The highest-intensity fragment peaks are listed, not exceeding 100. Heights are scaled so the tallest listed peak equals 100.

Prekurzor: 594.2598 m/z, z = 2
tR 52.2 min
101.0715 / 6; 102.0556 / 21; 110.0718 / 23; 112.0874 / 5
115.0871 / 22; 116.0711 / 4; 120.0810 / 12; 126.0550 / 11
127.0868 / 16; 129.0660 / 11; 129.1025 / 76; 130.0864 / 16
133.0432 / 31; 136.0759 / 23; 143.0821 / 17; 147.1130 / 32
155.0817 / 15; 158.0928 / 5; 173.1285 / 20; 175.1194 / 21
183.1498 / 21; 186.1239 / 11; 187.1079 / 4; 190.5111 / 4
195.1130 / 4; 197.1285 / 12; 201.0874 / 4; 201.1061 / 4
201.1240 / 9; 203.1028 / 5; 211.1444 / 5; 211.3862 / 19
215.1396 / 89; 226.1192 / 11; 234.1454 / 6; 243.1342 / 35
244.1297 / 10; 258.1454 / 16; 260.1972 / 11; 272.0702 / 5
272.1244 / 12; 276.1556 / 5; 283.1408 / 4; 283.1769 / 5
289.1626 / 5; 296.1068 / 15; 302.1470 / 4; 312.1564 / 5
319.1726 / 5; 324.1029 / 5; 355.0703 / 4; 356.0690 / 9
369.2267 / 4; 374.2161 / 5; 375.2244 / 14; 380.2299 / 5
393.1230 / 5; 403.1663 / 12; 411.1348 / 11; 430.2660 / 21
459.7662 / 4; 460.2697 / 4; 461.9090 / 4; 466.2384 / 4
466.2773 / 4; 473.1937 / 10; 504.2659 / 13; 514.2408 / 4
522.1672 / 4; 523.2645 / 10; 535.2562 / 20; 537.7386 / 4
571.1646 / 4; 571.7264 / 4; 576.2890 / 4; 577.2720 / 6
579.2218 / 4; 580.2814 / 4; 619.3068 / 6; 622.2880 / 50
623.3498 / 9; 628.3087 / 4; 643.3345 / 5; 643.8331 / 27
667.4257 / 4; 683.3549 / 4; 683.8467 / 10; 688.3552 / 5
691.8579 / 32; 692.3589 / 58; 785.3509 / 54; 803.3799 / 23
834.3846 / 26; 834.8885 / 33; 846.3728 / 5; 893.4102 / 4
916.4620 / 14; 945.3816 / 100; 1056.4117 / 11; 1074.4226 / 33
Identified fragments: 147.11: y1; 276.16: y2; 375.22: y3; 535.26: y4; 622.29: y5; 785.35: y6; 945.38: y7; 473.19: y7(2+); 1074.42: y8; 243.13: b2; 403.17: b3; 129.10: y1-H2O; 130.09: y1-NH3; 258.15: y2-H2O; 1056.41: y8-H2O; 215.14: a2; 393.12: C[Carbamidomethyl]YS-H2O internal; 411.13: C[Carbamidomethyl]YS internal; 571.16: C[Carbamidomethyl]YSC[Carbamidomethyl] internal; 102.06: imm E; 133.04: imm C(cam); 136.08: imm Y
Plausible peptides:
#1 LEC[Carbamidomethyl]YSC[Carbamidomethyl]VQ[Deamidated]K	confident, 99%
Mods: carbamidomethylation on C3, carbamidomethylation on C6 and deamidation on Q8 | Elemental formula: C49H78N12O18S2 | Monoisotopic mass: 1186.4998 Da | Error: +4.4 ppm | Share of listed intensity explained: 46% | Measured neutral mass: 1186.505 Da | Residues the ladder does not order: none

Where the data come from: In terms of species, the sample is from Homo sapiens. Sample conditions: material: stimulated saliva; extract: LysC and trypsin digest; method: nano-LC C18 reversed phase, Q Exactive HF, top12 DDA HCD. Fragmentation = HCD.